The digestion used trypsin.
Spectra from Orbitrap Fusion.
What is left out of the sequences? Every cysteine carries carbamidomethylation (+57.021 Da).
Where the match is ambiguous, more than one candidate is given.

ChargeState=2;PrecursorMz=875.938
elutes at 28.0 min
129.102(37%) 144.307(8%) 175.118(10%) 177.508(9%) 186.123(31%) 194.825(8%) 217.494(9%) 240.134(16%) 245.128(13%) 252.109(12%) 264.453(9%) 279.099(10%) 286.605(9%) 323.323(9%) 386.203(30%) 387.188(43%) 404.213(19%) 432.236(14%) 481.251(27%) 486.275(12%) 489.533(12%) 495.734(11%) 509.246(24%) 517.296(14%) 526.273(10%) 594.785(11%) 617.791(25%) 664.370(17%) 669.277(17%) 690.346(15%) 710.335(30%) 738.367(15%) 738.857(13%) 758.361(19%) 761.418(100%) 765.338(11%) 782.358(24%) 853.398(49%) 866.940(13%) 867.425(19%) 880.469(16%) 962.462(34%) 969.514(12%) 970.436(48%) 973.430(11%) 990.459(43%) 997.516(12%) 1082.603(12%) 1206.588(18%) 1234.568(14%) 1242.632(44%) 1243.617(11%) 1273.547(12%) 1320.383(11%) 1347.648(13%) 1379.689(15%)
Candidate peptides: {"ASVNHCLAHPFIQEK": "99%"}
PTMs: only the fixed ones
Matched intensity: 72%
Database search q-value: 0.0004
Neutral mass: 1749.861 Da
Stretches of unproven order: A1-N4, E14-K15
Marked peaks: 761.418 -> y6, 853.398 -> b8, 1242.632 -> y10, 990.459 -> b9, 387.188 -> y3-NH3, 129.102 -> y1-H2O, 962.462 -> a9, 386.203 -> y3-H2O, 481.251 -> a5, 617.791 -> b11 2+, 509.246 -> b5, 782.358 -> b7, 867.425 -> precursor-NH3 2+, 404.213 -> y3, 1206.588 -> a11, 669.277 -> b6, 664.370 -> y5, 240.134 -> b3-H2O, 880.469 -> y7-H2O, 690.346 -> y11 2+, 1379.689 -> y11, 738.367 -> b13 2+, 1234.568 -> b11, 517.296 -> y4, 1347.648 -> b12, 866.940 -> precursor-H2O 2+, 738.857 -> y12-NH3 2+, 245.128 -> internal PF, 969.514 -> y8, 1082.603 -> y9, 252.109 -> internal NH, 495.734 -> b9 2+, 765.338 -> b7-NH3, 973.430 -> b9-NH3